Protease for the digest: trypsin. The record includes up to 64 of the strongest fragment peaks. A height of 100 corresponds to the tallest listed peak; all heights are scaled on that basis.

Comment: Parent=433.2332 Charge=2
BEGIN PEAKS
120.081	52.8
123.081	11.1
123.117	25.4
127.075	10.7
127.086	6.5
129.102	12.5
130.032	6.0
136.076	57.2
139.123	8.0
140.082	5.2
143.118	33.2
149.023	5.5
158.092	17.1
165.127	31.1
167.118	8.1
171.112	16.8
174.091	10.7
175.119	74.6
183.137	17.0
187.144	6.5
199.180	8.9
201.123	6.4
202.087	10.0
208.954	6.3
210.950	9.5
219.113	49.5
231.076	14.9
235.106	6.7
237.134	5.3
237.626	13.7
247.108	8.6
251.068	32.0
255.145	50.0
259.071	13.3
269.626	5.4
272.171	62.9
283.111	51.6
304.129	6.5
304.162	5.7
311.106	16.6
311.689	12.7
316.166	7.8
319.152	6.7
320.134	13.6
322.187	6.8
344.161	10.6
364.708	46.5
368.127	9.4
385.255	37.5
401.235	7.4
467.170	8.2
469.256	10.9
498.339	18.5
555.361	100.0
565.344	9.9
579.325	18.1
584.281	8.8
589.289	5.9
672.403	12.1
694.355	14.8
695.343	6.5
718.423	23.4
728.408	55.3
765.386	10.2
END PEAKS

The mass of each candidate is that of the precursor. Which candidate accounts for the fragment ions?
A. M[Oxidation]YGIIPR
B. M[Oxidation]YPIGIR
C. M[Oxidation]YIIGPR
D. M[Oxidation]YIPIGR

A, sequence M[Oxidation]YGIIPR.

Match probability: 99%
Annotation: 555.361 y5 | 175.119 y1 | 272.171 y2 | 136.076 Y immonium | 283.111 a2 | 255.145 y2-NH3 | 385.255 y3 | 143.118 int(GI-CO) | 718.423 y6 | 498.339 y4 | 158.092 y1-NH3 | 171.112 int(GI) | 311.106 b2 | 368.127 b3 | 247.108 b2-CH4SO | 401.235 parent-CH4SO²⁺ | 304.129 b3-CH4SO